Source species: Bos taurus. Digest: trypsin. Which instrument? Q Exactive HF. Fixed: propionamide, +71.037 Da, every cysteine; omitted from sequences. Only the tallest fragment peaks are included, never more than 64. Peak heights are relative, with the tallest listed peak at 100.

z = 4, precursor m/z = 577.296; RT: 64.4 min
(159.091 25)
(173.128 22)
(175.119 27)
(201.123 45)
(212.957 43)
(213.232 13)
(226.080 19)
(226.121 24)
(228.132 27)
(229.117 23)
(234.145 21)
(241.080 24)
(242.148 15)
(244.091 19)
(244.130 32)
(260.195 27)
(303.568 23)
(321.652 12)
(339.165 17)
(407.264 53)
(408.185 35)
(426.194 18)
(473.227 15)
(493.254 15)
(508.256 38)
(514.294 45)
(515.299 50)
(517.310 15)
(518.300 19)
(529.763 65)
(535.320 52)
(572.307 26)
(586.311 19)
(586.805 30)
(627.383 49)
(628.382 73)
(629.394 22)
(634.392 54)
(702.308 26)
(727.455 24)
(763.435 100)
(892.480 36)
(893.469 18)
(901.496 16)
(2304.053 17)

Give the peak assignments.
260.195 y2, 407.264 y3, 535.320 y4, 634.392 y5, 763.435 y6, 892.480 y7, 244.130 b2, 702.308 b6, 473.227 b8++, 529.763 b9++, 586.311 b10++, 517.310 y4-H2O, 518.300 y4-NH3, 226.121 b2-H2O

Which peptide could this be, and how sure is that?
* KDPDM[Oxidation]VKDIINEEEVQFLK (confidence 99%)

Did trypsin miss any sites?
After K1 and K7; 2 in total.

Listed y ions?
y2, y3, y4, y5, y6 and y7.

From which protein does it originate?
Alanine--tRNA ligase (AARS1, A0AAA9T5V4), residues 433 to 451; it is shared, with other genes numbering 1.